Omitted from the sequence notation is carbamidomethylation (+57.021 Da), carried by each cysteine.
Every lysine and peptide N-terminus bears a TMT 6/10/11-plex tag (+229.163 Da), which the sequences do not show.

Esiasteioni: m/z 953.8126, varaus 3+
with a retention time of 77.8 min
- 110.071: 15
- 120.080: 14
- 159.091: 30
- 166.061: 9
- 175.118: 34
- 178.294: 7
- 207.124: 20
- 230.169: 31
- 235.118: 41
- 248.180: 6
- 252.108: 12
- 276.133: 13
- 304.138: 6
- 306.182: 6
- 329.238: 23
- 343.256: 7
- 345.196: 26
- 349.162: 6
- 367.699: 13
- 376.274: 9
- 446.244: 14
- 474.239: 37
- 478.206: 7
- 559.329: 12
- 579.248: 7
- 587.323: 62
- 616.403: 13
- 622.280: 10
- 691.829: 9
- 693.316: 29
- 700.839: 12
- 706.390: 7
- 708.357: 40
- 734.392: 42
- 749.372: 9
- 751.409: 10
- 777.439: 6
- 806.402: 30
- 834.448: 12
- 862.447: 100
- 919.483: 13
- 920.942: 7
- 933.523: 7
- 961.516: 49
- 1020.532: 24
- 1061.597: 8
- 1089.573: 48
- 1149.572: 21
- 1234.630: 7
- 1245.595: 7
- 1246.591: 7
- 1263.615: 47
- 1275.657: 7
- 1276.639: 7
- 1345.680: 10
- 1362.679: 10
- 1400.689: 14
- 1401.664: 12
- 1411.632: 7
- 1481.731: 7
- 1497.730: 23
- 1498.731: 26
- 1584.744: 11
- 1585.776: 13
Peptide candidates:
* DEIFQVQWSPHNETILASSGTDR (high, 99%)
Mods: only the fixed ones | Precursor error: +4.3 ppm | Bond coverage: 18 of 22 | Protein match: Histone-binding protein RBBP4 (RBBP4, Q09028) | Location: 318-340 | Measured neutral mass: 2858.416 Da
Marked peaks: 175.118 -> y1, 622.280 -> y6, 693.316 -> y7, 806.402 -> y8, 919.483 -> y9, 1020.532 -> y10, 1149.572 -> y11, 1263.615 -> y12, 1400.689 -> y13, 700.839 -> y13++, 1497.730 -> y14, 749.372 -> y14++, 1584.744 -> y15, 345.196 -> b1, 474.239 -> b2, 587.323 -> b3, 734.392 -> b4, 862.447 -> b5, 961.516 -> b6, 1089.573 -> b7, 1275.657 -> b8, 1362.679 -> b9, 1245.595 -> y12-H2O, 1246.591 -> y12-NH3, 691.829 -> y13-H2O++, 1276.639 -> b21-H2O++, 446.244 -> a2, 559.329 -> a3, 933.523 -> a6, 207.124 -> int. PH-CO, 235.118 -> int. PH, 252.108 -> int. HN, 276.133 -> int. FQ, 349.162 -> int. PHN, 478.206 -> int. PHNE, 579.248 -> int. PHNET, 110.071 -> imm H, 120.080 -> imm F, 159.091 -> imm W, 230.169 -> cleaved tag, 1498.731 -> y14 13C

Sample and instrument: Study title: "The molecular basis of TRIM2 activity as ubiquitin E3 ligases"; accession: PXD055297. Species listed for the study: Homo sapiens and Mus musculus. Sample details: method: TMT isobaric labelling, high pH reversed-phase fractionation, nanoLC-MS/MS DDA; fraction: fraction 11. Digestion protease: trypsin. The spectra were recorded with HCD fragmentation.